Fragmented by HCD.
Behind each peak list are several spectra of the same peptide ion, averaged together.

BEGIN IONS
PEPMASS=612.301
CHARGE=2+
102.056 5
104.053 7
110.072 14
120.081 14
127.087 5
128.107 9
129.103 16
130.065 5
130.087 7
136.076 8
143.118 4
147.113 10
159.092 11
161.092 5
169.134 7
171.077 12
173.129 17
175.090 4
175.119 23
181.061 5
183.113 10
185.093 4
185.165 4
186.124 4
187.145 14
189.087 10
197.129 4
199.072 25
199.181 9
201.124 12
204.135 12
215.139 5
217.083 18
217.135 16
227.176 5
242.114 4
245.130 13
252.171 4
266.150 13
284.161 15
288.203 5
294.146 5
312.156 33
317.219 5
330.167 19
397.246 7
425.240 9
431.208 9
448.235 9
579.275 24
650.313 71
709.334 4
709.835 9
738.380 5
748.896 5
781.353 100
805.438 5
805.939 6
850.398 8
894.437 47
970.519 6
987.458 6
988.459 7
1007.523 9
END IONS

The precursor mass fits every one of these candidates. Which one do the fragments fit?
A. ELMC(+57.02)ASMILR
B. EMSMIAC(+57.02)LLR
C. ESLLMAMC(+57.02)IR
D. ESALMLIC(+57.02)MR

C, ESLLMAMC(+57.02)IR. Ion matches (b and y): 3 for A, 2 for B, 10 for C and 4 for D.

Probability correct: 99%
Fragment ions:
  102.06 a1
  104.05 immonium M
  173.13 int. SL-CO
  175.12 y1
  183.11 int. SL-H2O
  189.09 a2
  199.07 b2-H2O
  199.18 int. LL-CO
  201.12 int. SL
  217.08 b2
  217.14 int. LM-CO
  227.18 int. LL
  245.13 int. LM
  288.20 y2
  312.16 b3-H2O
  330.17 b3
  425.24 b4-H2O
  431.21 y3-NH3
  448.24 y3
  579.28 y4
  650.31 y5
  781.35 y6
  894.44 y7
  1007.52 y8